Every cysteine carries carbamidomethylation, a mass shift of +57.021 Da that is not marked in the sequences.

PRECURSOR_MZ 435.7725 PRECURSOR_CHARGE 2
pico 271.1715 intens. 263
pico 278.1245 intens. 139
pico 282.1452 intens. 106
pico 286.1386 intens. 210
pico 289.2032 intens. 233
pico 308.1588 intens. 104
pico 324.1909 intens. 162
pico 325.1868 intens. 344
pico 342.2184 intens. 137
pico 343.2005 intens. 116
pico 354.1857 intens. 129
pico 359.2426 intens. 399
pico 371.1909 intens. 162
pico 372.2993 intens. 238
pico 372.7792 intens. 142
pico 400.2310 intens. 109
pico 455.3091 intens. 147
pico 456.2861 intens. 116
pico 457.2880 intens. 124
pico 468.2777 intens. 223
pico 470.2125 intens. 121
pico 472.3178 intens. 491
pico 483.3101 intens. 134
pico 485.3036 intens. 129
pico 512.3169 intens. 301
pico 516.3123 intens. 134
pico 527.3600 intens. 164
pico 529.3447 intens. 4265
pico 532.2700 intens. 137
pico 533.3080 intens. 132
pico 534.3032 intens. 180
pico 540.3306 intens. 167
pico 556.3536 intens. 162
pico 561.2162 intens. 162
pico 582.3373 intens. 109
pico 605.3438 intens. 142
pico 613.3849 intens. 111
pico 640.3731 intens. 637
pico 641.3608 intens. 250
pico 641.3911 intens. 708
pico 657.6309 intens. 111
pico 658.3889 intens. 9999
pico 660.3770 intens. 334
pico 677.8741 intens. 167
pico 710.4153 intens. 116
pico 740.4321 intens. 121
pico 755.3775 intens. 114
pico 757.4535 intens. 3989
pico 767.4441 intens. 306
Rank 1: IVEGLALR
Match probability: 0.99
Other contenders: none found
Modified residues: none; Molecular formula: C39H71N11O11; Theoretical neutral mass: 869.5335 Da; Share of listed intensity explained: 78%; Cleavages seen: 5 of 7; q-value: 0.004; Measured neutral mass: 869.530 Da
Peak annotations: y2-NH3 (271.1715), int(VEG) (286.1386), b3-H2O (324.1909), y3-NH3 (342.2184), y3 (359.2426), int(EGLA) (371.1909), y4 (472.3178), b5 (512.3169), y5 (529.3447), y6-H2O (640.3731), y6-NH3 (641.3608), y6 (658.3889), y7-NH3 (740.4321), y7 (757.4535)

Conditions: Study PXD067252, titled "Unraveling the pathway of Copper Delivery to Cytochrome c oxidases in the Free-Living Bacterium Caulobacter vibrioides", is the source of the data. The origin of the sample is Caulobacter vibrioides NA1000. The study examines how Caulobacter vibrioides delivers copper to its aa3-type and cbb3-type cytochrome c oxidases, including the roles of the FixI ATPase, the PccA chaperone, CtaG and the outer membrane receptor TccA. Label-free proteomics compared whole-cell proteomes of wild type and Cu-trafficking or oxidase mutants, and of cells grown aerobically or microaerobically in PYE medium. The sample: strain: NA1000; material: whole cells. Peptides were produced with trypsin as the protease. Acquired on timsTOF Pro.